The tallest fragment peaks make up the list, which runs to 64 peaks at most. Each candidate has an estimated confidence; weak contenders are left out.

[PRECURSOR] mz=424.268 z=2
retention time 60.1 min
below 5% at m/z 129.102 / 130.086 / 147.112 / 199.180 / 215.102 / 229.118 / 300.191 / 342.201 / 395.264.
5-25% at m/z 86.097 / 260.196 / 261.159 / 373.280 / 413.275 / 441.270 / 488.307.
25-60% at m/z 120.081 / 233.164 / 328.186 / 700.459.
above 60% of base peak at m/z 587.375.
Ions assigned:
m/z 86.097: L/I immonium
m/z 120.081: F immonium
m/z 129.102: y1-H2O
m/z 130.086: y1-NH3
m/z 147.112: y1
m/z 215.102: VD internal
m/z 229.118: DL internal
m/z 233.164: a2
m/z 260.196: y2
m/z 261.159: b2
m/z 328.186: LVD internal
m/z 342.201: DLI internal
m/z 373.280: y3
m/z 441.270: LVDL internal
m/z 488.307: y4
m/z 587.375: y5
m/z 700.459: y6
Proposed peptide: FLVDLIK
Assignment confidence: 0.99
Theoretical neutral mass: 846.5215 Da
Share of listed intensity explained: 96%
Bonds covered: 6 of 6
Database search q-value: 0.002
Observed mass: 846.521 Da
Peptide ends: one end was not made by the enzyme
Order taken from the database: none

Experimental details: The sample comes from Solanum tuberosum. The sample: material: recombinant protein (GST-StBPA) in vitro kinase reaction; treatment: MBP-StBAK1 kinase domain. Protein cleavage by trypsin. The data come from Q Exactive.